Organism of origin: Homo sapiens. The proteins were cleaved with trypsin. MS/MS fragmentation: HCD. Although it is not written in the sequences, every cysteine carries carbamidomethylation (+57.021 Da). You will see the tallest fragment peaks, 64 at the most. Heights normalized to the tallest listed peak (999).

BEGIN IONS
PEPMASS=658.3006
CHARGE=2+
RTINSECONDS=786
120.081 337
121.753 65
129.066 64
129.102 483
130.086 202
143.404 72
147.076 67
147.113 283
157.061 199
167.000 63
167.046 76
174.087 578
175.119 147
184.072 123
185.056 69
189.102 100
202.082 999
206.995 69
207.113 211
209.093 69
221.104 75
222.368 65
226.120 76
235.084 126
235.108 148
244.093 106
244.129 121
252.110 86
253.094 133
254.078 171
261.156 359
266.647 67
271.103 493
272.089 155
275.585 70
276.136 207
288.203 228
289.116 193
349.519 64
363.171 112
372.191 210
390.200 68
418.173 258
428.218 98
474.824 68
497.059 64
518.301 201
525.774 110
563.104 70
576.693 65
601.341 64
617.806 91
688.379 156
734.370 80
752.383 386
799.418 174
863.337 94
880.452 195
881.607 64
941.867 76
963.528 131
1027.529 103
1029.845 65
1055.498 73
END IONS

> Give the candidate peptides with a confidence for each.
{"NSSFQSM(ox)KENK": "99%"}

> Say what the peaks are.
F immonium (120.081) | y1-H2O (129.102) | y1-NH3 (130.086) | y1 (147.113) | a2 (174.087) | b2-H2O (184.072) | b2-NH3 (185.056) | b2 (202.082) | internal SF-CO (207.113) | internal SF (235.108) | internal EN (244.093) | y2-NH3 (244.129) | y2 (261.156) | b3-H2O (271.103) | b3-NH3 (272.089) | internal FQ (276.136) | b3 (289.116) | internal SM(ox)K (363.171) | y3-H2O (372.191) | y3 (390.200) | b4-H2O (418.173) | y4 (518.301)

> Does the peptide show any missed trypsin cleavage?
1, on the C-terminal side of K8.

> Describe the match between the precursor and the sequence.
Calculation gives m/z 658.3010, hence an error of -0.6 ppm.